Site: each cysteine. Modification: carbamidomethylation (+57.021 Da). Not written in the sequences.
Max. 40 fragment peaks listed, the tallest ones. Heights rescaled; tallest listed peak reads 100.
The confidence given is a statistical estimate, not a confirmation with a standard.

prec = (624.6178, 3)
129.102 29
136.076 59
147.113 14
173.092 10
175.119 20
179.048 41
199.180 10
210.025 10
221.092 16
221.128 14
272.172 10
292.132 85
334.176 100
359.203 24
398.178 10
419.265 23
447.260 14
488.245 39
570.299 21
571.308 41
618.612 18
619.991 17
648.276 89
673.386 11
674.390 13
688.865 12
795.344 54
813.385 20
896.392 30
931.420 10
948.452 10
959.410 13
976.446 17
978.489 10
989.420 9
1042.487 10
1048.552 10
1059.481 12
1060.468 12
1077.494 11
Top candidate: QNLRDEGYTFCESPR - 99%
Modifications: only the fixed ones
Mass error: +2.5 ppm
Intensity explained: 46%
Bonds covered: 8 of 14
Species: Homo sapiens
Precursor neutral mass: 1870.832 Da
Annotation:
129.102 29 (unassigned)
136.076 59 (imm Y)
147.113 14 (unassigned)
173.092 10 (unassigned)
175.119 20 (y1)
179.048 41 (unassigned)
199.180 10 (unassigned)
210.025 10 (unassigned)
221.092 16 (GY internal)
221.128 14 (unassigned)
272.172 10 (y2)
292.132 85 (unassigned)
334.176 100 (unassigned)
359.203 24 (y3)
398.178 10 (y6²⁺)
419.265 23 (unassigned)
447.260 14 (unassigned)
488.245 39 (y4)
570.299 21 (unassigned)
571.308 41 (unassigned)
618.612 18 (precursor-H2O³⁺)
619.991 17 (unassigned)
648.276 89 (y5)
673.386 11 (unassigned)
674.390 13 (unassigned)
688.865 12 (unassigned)
795.344 54 (y6)
813.385 20 (b7)
896.392 30 (y7)
931.420 10 (unassigned)
948.452 10 (a8)
959.410 13 (unassigned)
976.446 17 (b8)
978.489 10 (unassigned)
989.420 9 (unassigned)
1042.487 10 (unassigned)
1048.552 10 (unassigned)
1059.481 12 (b9-H2O)
1060.468 12 (b9-NH3)
1077.494 11 (b9)

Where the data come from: Source organism: Homo sapiens. The sample: material: lung tissue; clinical group: adjacent non-malignant lung tissue; method: nanoLC-MS/MS, Q Exactive Plus, data-dependent, label-free. Acquired with HCD fragmentation.